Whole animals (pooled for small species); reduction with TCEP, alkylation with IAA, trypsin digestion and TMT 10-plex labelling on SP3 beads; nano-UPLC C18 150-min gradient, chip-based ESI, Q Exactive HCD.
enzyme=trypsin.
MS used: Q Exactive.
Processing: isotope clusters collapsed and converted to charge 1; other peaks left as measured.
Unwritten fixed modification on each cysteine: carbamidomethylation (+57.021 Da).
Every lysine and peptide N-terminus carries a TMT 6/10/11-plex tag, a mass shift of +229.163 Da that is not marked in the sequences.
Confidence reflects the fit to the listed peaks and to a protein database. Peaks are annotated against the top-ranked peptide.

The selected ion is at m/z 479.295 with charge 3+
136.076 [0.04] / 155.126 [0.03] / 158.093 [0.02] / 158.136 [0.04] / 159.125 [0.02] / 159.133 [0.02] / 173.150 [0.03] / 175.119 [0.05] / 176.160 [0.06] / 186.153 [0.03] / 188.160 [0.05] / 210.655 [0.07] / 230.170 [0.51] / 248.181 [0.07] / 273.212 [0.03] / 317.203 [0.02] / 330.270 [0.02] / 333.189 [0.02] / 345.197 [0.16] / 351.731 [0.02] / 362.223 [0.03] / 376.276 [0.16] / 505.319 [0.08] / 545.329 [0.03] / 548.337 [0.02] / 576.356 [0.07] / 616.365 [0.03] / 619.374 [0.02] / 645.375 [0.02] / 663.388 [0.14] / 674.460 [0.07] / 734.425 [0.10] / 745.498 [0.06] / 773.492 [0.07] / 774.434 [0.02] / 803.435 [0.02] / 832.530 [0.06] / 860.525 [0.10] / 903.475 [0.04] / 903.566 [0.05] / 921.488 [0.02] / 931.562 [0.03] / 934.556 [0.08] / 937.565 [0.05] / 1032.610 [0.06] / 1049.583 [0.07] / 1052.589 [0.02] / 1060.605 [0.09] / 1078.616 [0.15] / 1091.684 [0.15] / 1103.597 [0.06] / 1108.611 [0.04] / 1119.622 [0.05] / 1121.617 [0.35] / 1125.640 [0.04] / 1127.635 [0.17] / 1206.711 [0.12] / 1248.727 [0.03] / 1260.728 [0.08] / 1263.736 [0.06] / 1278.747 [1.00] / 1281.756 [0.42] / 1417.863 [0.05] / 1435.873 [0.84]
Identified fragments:
  1435.87 precursor
  230.17 whole tag
  376.28 y(1)
  345.20 b(1)
  1091.68 y(6)
  663.39 y(4)
  734.43 y(5)
  860.53 b(4)
  1060.61 b(6)
  505.32 y(2)
  576.36 y(3)
  674.46 a(2)
  773.49 b(3)
  745.50 a(3)
  832.53 a(4)
  1032.61 a(6)
  903.57 a(5)
  931.56 b(5)
  351.73 b(2)++
  317.20 a(1)
  645.38 y(4)-H2O
Peptide call: DKASAEK
Posterior probability: 99%
PTMs: only the fixed ones
Formula: C54[13C]12H113N12[15N]3O19
Theoretical neutral mass: 1434.8651 Da
Explained intensity: 44%
Bonds covered: 6 of 6
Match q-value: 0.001
Observed mass: 1434.863 Da
Order not fixed by the main ion series: none